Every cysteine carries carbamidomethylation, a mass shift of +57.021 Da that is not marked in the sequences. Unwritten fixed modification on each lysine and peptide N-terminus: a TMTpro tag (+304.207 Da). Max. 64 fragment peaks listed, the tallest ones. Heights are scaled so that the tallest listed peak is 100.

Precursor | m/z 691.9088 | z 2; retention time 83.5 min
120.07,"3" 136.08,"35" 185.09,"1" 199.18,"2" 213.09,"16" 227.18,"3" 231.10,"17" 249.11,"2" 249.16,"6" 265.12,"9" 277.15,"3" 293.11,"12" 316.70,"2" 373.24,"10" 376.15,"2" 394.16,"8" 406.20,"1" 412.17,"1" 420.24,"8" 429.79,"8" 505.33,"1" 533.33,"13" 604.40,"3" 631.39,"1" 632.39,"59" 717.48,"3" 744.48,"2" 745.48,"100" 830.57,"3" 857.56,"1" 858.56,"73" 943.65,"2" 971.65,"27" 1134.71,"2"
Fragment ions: 120.07 (y1) | 249.11 (y2) | 412.17 (y3) | 420.24 (b1) | 533.33 (b2) | 632.39 (b3) | 745.48 (b4) | 858.56 (b5) | 971.65 (b6) | 1134.71 (b7) | 231.10 (y2-H2O) | 394.16 (y3-H2O) | 505.33 (a2) | 604.40 (a3) | 717.48 (a4) | 830.57 (a5) | 943.65 (a6) | 199.18 (int(IL-CO)) | 227.18 (int(IL)) | 249.16 (int(LY-CO)) | 265.12 (int(YE-CO)) | 277.15 (int(LY)) | 293.11 (int(YE)) | 406.20 (int(LYE)) | 136.08 (imm(Y))
Proposed sequence: DLVILLYET
Estimated confidence: 99%
Modifications: only the fixed ones | Elemental formula: C59[13C]7H108N10[15N]2O19 | Calculated mass: 1381.8029 Da | Bonds covered: 8 of 8 | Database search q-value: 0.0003 | Protein match: Heat shock protein HSP 90-alpha (Hsp90aa1, P07901) | Protein positions: 662-670 | Observed mass: 1381.803 Da

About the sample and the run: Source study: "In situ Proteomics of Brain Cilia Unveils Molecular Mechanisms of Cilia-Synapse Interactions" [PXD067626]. Species sampled: Mus musculus. Proximity biotinylation with an Arl13b-TurboID knock-in mouse was used to map the proteome of primary cilia in brain and compare it with kidney cilia. Streptavidin-enriched biotinylated proteins from TurboID and control tissues were quantified by multiplexed TMTpro proteomics after high-pH fractionation. The sample: extract: streptavidin-enriched biotinylated proteins; fraction: fraction 5. Cleavage enzyme: trypsin. Precursors were fragmented using HCD.